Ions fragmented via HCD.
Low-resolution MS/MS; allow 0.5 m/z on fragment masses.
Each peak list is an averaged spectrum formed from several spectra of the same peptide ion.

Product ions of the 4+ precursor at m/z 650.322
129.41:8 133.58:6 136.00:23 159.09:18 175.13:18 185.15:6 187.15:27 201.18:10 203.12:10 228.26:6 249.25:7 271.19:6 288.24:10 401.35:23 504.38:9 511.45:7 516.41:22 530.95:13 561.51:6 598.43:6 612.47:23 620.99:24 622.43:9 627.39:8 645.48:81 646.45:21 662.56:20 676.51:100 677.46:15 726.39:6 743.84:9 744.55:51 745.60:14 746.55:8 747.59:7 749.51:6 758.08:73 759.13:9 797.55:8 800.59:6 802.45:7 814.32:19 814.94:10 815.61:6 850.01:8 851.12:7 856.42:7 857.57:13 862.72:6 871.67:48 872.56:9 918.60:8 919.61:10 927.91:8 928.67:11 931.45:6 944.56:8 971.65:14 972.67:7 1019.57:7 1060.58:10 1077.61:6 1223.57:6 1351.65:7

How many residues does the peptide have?
Residues: 20.

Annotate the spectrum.
136.00 [immonium Y], 175.13 [y1], 201.18 [y3^2], 203.12 [a2], 271.19 [y2-NH3], 288.24 [y2], 401.35 [y3], 516.41 [y4], 530.95 [b8^2], 612.47 [b9^2], 627.39 [y5-H2O], 645.48 [y5], 646.45 [y5+i], 676.51 [b10^2], 726.39 [y6-H2O], 744.55 [y6], 745.60 [y6+i], 758.08 [b11^2], 802.45 [b6], 814.32 [b12^2], 857.57 [y7], 871.67 [b13^2], 927.91 [b14^2], 931.45 [b7], 971.65 [y8], 972.67 [y8+i], 1060.58 [b8], 1223.57 [b9], 1351.65 [b10]

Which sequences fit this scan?
MVYDRHEEYQYLNLVEDIIR
Conf.: near certain

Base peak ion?
Ion: b10^2. m/z: 676.51. Corresponds to the first 10 residues (MVYDRHEEYQ), charge 2+.